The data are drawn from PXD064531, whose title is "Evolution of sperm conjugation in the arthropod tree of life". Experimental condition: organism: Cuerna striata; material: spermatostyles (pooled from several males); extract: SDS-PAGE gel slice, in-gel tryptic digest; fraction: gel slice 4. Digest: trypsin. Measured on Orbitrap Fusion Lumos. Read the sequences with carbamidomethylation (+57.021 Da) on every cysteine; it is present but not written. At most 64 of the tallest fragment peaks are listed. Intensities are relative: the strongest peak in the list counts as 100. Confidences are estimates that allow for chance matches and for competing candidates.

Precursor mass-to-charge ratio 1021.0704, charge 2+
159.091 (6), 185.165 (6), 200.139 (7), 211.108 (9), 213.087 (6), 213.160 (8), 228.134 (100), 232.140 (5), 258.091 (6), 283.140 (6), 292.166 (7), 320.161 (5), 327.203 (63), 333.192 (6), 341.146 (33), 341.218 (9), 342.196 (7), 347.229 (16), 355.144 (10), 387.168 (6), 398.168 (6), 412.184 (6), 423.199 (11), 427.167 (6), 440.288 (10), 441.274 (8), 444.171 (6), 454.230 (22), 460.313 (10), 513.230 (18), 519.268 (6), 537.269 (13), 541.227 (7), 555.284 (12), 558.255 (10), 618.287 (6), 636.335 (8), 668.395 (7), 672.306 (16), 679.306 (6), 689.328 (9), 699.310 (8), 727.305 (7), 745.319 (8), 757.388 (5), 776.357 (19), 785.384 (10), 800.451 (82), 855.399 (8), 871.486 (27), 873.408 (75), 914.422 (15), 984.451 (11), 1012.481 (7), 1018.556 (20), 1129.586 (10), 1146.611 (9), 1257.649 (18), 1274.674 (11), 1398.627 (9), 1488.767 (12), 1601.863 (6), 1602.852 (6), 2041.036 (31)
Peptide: VQVILDVQQFAPNEITVK
Confidence: confident
Modifications: none | Molecular formula: C93H153N23O28 | Monoisotopic mass: 2040.1255 Da | Error: +0.3 ppm | Intensity explained: 54% | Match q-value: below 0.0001 | Source protein: SHSP domain-containing protein (g.2113, A0A1B6EJA3) | Observed mass: 2040.126 Da | Order not fixed by the main ion series: V1-Q2, P12-E14, T16-K18
Fragment annotation: 185.165 int VI-CO | 200.139 a2 | 211.108 b2-NH3 | 213.160 int VI | 228.134 b2 | 283.140 int APN | 327.203 b3 | 341.146 int PNE | 341.218 int QVI | 347.229 y3 | 412.184 int APNE | 440.288 b4 | 454.230 int PNEI | 460.313 y4 | 668.395 b6 | 800.451 y7 | 871.486 y8 | 1018.556 y9 | 1129.586 y10-NH3 | 1146.611 y10 | 1257.649 y11-NH3 | 1274.674 y11 | 1488.767 y13 | 1601.863 y14
Apparently also in the isolation window: YKYPPFSENIEFM(ox)PDANQPPCWWK/3 at m/z 1020.80, with 292.166 b2 | 333.192 y2 | 519.268 y3 | 679.306 y4 | 776.357 y5 | 873.408 y6 | 1012.481 b8 | 1398.627 y11